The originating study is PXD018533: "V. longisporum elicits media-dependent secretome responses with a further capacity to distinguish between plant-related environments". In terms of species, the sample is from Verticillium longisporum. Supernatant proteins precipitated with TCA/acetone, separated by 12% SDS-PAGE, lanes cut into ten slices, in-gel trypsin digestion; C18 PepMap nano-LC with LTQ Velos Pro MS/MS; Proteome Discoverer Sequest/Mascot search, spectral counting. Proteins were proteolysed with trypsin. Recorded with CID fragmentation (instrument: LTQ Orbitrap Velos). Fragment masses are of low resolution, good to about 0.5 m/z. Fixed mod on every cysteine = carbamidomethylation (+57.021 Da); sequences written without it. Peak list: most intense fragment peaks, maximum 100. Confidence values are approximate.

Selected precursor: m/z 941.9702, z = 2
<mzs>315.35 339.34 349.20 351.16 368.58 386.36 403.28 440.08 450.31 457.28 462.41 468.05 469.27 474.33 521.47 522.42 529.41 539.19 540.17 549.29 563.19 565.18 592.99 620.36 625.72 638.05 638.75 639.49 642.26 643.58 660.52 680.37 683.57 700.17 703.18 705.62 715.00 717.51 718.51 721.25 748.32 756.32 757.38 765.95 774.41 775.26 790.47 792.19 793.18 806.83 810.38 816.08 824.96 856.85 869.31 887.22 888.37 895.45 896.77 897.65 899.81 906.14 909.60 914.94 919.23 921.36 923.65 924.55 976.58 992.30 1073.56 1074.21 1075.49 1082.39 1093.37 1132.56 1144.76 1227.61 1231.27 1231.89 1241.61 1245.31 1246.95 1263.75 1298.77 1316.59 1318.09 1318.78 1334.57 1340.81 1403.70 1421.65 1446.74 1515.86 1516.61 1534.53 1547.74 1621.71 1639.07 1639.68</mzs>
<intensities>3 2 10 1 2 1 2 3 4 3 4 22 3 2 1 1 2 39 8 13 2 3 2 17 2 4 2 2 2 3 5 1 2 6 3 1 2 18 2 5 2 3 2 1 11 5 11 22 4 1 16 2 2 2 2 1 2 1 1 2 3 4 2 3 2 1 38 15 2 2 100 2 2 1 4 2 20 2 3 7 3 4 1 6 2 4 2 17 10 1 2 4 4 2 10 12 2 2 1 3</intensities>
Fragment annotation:
mz,ion
349.20,y3
462.41,y4
549.29,y5
620.36,y6
790.47,y8
1073.56,y10
1144.76,y11
1318.78,y13
1446.74,y14
774.41,y15^2
824.96,y16^2
565.18,b5
810.38,b8
1093.37,b10
1263.75,b12
1334.57,b13
1421.65,b14
1534.53,b15
721.25,b7-18
792.19,b8-18
1075.49,b10-18
1132.56,b11-18
1316.59,b13-18
1516.61,b15-18
793.18,b8-18 M+1
Call: AYTTQSSAPWGLASISSR (prob. 99%)
Modified residues: none | Molecular formula: C82H127N23O28 | Intensity explained: 51% | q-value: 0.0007